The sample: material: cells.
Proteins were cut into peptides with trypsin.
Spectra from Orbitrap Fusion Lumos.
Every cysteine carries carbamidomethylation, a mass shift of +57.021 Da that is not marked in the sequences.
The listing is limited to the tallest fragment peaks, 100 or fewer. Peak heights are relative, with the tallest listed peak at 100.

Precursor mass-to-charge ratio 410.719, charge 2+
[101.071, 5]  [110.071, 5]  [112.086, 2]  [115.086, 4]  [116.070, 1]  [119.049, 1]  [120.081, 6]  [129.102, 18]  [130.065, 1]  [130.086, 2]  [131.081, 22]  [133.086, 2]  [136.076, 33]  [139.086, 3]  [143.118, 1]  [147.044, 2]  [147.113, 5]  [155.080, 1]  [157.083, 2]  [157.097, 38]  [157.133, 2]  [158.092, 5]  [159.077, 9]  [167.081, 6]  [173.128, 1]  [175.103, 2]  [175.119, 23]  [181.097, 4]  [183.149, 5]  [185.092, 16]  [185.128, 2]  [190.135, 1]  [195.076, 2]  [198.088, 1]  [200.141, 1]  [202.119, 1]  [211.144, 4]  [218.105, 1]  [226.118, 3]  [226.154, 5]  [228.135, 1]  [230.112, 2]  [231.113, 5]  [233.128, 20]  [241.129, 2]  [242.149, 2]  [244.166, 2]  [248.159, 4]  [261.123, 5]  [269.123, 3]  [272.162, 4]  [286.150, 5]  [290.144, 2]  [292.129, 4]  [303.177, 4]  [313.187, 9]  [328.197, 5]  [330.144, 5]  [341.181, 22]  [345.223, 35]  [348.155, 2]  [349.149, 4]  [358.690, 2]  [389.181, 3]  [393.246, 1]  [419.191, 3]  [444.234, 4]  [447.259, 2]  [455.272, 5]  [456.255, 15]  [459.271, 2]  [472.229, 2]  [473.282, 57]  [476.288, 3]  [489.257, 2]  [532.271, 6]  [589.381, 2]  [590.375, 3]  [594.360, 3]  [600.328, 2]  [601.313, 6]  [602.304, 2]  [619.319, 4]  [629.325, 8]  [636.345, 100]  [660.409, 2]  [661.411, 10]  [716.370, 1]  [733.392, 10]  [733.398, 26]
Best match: SPYQGIR
P(correct): 98%
Other possibilities: nothing close
Chemical formula: C36H57N11O11
Theoretical neutral mass: 819.4239 Da
Explained intensity: 62%
Measured neutral mass: 819.423 Da
Order not fixed by the main ion series: G5-I6
Assignments: imm Q (101.071), imm R-NH3 (112.086), imm Y (136.076), a2 (157.097), y1-NH3 (158.092), b2-H2O (167.081), y1 (175.119), b2 (185.092), PY-CO internal (233.128), PY internal (261.123), YQ internal (292.129), y3-NH3 (328.197), b3-H2O (330.144), y3 (345.223), b3 (348.155), YQG internal (349.149), y6-NH3 2+ (358.690), PYQ internal (389.181), y4-H2O (455.272), y4-NH3 (456.255), y4 (473.282), y5-NH3 (619.319), y5 (636.345), y6-NH3 (716.370), y6 (733.398)